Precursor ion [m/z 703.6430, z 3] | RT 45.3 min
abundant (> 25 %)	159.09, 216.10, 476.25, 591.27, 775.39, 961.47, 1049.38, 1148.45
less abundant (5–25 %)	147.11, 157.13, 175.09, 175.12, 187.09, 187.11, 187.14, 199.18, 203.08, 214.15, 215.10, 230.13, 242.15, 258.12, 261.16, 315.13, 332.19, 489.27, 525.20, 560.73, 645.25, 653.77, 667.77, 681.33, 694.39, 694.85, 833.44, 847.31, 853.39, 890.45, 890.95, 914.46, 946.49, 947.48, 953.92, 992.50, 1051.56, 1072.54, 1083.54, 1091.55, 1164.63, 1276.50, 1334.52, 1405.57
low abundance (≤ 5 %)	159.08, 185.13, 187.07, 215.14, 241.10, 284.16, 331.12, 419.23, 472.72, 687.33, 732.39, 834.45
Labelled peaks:
y1	147.11
AI-CO internal	157.13
SA internal	159.08
immonium W	159.09
a2	175.09
AI internal	185.13
DV-CO internal	187.11
b2	203.08
DV internal	215.10
GSA internal	216.10
WA-CO internal	230.13
WA internal	258.12
y2	261.16
DGSA internal	331.12
y3	332.19
y4	419.23
y9-NH3++	472.72
y5	476.25
b9++	525.20
y6	591.27
b11++	667.77
y7-NH3	687.33
y8	775.39
y17++	953.92
y9	961.47
b9	1049.38
b10	1148.45
b11	1334.52
b12	1405.57
Putative peptide: AMSDERDEDVWAIDGSANK
Estimated confidence: confident
Modifications: none
Calculated mass: 2107.9117 Da
Backbone bonds with an ion: 11 of 18
Organism: Paracoccus denitrificans
Neutral mass: 2107.907 Da
Residues whose order the peaks leave open: A1-M2, S3-D9

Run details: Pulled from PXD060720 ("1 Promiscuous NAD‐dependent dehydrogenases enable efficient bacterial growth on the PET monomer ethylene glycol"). Sample source (organism): Paracoccus denitrificans SD1. The sample: material: cells. The proteins underwent trypsin digestion. The fragmentation method was HCD, and the measurements were made on Orbitrap Exploris 480.